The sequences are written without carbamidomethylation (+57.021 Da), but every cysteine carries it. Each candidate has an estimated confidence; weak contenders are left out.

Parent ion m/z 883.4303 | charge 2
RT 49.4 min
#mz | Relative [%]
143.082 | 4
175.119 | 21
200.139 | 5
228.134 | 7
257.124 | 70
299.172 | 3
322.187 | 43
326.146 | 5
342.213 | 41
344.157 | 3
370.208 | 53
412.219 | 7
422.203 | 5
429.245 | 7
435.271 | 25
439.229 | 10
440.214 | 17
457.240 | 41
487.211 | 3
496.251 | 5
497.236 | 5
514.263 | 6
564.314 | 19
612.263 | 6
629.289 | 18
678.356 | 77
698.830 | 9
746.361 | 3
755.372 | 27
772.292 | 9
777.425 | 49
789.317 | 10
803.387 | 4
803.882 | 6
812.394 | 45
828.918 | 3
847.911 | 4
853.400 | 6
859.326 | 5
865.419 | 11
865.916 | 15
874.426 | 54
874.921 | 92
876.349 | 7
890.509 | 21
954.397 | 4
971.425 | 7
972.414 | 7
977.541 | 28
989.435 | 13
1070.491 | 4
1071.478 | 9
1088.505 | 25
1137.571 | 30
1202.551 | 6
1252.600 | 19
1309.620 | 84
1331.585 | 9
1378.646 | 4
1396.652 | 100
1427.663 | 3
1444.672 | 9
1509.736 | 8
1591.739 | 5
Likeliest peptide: AANLSGDCSLVNEIFR (0.99)
Formula: C74H120N22O26S | Explained intensity: 95% | Precursor neutral mass: 1764.846 Da
Fragment matches: 1396.65 is y12+, 874.92 is p-NH3++, 1309.62 is y11+, 678.36 is y5+, 257.12 is b3+, 874.43 is p-H2O++, 370.21 is b4+, 777.43 is y6+, 812.39 is y14++, 322.19 is y2+, 342.21 is a4+, 457.24 is b5+, 1137.57 is y9+, 977.54 is y8+, 755.37 is y13++, 435.27 is y3+, 1088.51 is b11+, 175.12 is y1+, 890.51 is y7+, 1252.60 is y10+, 564.31 is y4+, 629.29 is b7+, 440.21 is b5-NH3+, 989.44 is b10+, 439.23 is b5-H2O+, 789.32 is b8+, 698.83 is y12++, 1071.48 is b11-NH3+, 1444.67 is b14+, 772.29 is b8-NH3+, 1331.59 is b13+, 1509.74 is y13+, 429.25 is a5+, 972.41 is b10-NH3+, 228.13 is int. NL, 876.35 is b9+, 971.43 is b10-H2O+, 612.26 is b7-NH3+, 803.88 is y14-NH3++, 1202.55 is b12+, 514.26 is b6+, 1591.74 is b15+, 497.24 is b6-NH3+, 200.14 is int. NL-CO, 496.25 is b6-H2O+, 859.33 is b9-NH3+, 847.91 is y15++, 803.39 is y14-H2O++, 143.08 is b2+, 1378.65 is y12-H2O+, 1070.49 is b11-H2O+, 299.17 is int. ANL, 746.36 is y13-H2O++

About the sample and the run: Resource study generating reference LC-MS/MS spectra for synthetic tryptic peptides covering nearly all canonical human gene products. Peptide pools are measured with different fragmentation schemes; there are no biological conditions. Experimental condition: run type: standard. Spectra were acquired by HCD fragmentation. These are synthetic peptides, not a digest.